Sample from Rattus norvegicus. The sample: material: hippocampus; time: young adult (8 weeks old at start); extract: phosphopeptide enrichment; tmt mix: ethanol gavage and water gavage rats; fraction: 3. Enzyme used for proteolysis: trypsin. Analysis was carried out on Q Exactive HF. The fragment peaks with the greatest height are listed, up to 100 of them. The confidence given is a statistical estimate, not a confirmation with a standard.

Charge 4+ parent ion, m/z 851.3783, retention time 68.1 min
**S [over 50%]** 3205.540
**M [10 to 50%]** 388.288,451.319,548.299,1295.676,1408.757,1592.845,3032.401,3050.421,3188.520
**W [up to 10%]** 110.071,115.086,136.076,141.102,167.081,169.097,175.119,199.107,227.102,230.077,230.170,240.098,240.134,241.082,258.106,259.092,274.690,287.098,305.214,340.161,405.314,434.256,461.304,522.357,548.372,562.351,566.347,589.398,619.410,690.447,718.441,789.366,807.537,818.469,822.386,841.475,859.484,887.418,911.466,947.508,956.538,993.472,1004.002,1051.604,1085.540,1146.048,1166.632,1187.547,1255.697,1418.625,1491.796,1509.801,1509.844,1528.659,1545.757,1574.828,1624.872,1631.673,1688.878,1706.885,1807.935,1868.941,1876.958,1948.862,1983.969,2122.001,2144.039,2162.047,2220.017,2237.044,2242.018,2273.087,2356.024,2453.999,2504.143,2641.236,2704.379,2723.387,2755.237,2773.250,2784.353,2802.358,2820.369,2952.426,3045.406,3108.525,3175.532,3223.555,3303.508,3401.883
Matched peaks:
Imm-Y	136.076
cleaved tag	305.214
b1	434.256
y1	451.319
b2	548.299
y2	566.347
b5	841.475
y5	956.538
b7	1085.540
y10	1509.844
y11	1624.872
y13	1868.941
y14	1983.969
Match: (+304.21)-ENPPVEDS(+79.97)S(+79.97)DEDDRRSPGNLYDK(+304.21) (0.90)
Modified residues: a TMTpro tag on the N-terminus, phosphorylation on S8, phosphorylation on S9 and a TMTpro tag on K23
Calculated mass: 3401.4947 Da
Mass error: -3.1 ppm
Intensity explained: 12%
Cleavages seen: 11 of 22
Source protein: dolichyl-diphosphooligosaccharide--protein glycotransferase (Stt3b, A0ABK0L9F4)
Residues the ladder does not order: P3-V5, E6-D7, E11-D12, R14-G18, N19-Y21